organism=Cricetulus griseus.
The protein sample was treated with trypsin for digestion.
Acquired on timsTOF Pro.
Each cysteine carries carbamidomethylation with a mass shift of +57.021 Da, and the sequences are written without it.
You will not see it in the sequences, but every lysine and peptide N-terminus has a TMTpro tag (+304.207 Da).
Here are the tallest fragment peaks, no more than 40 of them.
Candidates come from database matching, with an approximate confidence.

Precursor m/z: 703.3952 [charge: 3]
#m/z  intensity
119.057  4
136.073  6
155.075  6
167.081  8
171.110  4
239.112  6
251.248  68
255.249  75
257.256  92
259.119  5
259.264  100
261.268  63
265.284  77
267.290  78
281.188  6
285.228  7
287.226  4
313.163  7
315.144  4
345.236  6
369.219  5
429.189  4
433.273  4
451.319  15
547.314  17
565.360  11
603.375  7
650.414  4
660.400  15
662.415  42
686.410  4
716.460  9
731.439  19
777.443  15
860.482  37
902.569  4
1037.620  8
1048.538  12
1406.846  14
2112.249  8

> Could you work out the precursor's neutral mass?
By the relation M = (m/z − 1.00728) × 3, M is 2107.164 Da.

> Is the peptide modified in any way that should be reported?
Modifications to report: none.

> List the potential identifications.
QNLAEMGLAVDPNK
Reliability: 0.99

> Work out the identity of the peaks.
mz,ion
433.273,b1
451.319,y1
547.314,b2
565.360,y2
660.400,b3
662.415,y3
731.439,b4
777.443,y4
860.482,b5
1048.538,b7

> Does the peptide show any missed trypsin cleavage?
None.